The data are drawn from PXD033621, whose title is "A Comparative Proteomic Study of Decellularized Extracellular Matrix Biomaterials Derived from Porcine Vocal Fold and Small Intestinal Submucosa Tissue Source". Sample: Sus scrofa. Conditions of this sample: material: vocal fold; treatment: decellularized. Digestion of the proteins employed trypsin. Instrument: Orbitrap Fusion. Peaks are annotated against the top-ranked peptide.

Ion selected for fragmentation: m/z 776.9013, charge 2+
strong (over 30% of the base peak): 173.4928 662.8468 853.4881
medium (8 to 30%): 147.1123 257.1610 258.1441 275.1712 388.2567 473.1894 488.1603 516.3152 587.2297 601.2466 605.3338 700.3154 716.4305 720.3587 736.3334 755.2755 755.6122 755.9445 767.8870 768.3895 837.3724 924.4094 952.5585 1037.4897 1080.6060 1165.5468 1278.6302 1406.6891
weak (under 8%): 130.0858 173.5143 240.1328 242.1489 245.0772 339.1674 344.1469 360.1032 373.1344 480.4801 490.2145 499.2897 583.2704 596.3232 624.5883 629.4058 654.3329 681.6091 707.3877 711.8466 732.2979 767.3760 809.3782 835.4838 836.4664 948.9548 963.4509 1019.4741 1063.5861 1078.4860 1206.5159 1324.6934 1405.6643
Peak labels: {"853.4881": "y7", "662.8468": "y11++", "716.4305": "y6", "952.5585": "y8", "1165.5468": "b10", "768.3895": "precursor-NH3++", "1278.6302": "b11", "258.1441": "y2-NH3", "720.3587": "y12++", "767.8870": "precursor-H2O++", "837.3724": "b7", "388.2567": "y3", "601.2466": "b5", "275.1712": "y2", "147.1123": "y1", "605.3338": "y10++", "1037.4897": "b9", "1080.6060": "y9", "516.3152": "y4", "1406.6891": "b12", "257.1610": "y2-H2O", "473.1894": "b4", "700.3154": "b6", "488.1603": "internal DDEQ", "924.4094": "b8", "130.0858": "y1-NH3", "809.3782": "a7", "1019.4741": "b9-H2O", "629.4058": "y5", "596.3232": "y10-H2O++", "373.1344": "internal DEQ", "242.1489": "internal LQ", "344.1469": "b3", "711.8466": "y12-NH3++", "583.2704": "b10++", "499.2897": "y4-NH3", "654.3329": "y11-NH3++", "360.1032": "internal DDE", "245.0772": "internal DE", "1063.5861": "y9-NH3", "1324.6934": "y11", "836.4664": "y7-NH3", "835.4838": "y7-H2O"}
Candidates:
#1 IDDEQVHSLQLQK (0.99)
Molecular formula: C66H109N19O24 | Calculated monoisotopic mass: 1551.7893 Da | Precursor error: -0.8 ppm | Matched intensity: 69% | Measured neutral mass: 1551.788 Da